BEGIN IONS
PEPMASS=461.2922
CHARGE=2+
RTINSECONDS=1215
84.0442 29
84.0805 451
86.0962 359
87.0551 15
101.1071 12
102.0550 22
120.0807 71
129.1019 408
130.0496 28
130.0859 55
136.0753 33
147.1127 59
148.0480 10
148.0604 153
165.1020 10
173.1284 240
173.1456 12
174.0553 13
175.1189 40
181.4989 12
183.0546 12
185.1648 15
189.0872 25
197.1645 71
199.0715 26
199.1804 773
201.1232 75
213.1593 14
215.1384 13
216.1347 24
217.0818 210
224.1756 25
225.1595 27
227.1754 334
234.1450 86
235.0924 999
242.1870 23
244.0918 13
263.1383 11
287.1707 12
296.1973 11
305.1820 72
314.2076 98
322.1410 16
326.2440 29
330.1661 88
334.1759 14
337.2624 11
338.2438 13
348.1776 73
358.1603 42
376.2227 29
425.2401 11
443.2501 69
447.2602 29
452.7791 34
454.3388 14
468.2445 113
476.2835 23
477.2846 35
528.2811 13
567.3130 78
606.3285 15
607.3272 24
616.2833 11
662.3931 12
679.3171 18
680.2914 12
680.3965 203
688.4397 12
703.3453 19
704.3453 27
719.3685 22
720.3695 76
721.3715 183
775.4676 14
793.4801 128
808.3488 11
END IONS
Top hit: KLLVYASK
Est. probability: 99%
PTMs: none
Formula: C44H76N10O11
Theoretical neutral mass: 920.5695 Da
Bond coverage: 7 of 7
Residues whose order the peaks leave open: none
Fragment matches:
m/z 84.08: imm. K-NH3
m/z 86.10: imm. L/I
m/z 101.11: a1
m/z 129.10: y1-H2O
m/z 130.09: y1-NH3
m/z 136.08: imm. Y
m/z 147.11: y1
m/z 216.13: y2-H2O
m/z 224.18: b2-H2O
m/z 225.16: b2-NH3
m/z 234.15: y2
m/z 242.19: b2
m/z 287.17: y3-H2O
m/z 305.18: y3
m/z 322.14: int(YAS)
m/z 326.24: int(LLV)
m/z 334.18: int(VYA)
m/z 337.26: b3-H2O
m/z 338.24: b3-NH3
m/z 376.22: int(LVY)
m/z 447.26: int(LVYA)
m/z 452.78: parent-NH3 2+
m/z 454.34: b4
m/z 468.24: y4
m/z 567.31: y5
m/z 662.39: y6-H2O
m/z 680.40: y6
m/z 688.44: b6
m/z 775.47: b7
m/z 793.48: y7

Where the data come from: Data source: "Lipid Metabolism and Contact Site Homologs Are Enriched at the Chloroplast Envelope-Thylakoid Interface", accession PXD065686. Sample species: Lathyrus oleraceus. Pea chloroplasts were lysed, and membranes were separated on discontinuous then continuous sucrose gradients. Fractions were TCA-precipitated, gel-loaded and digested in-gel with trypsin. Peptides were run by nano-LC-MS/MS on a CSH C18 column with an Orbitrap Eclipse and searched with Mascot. The sample: material: chloroplast membrane fraction; extract: sucrose gradient membrane fraction, in-gel tryptic digest. Protease for the digest: trypsin. Instrument of acquisition: Orbitrap Eclipse.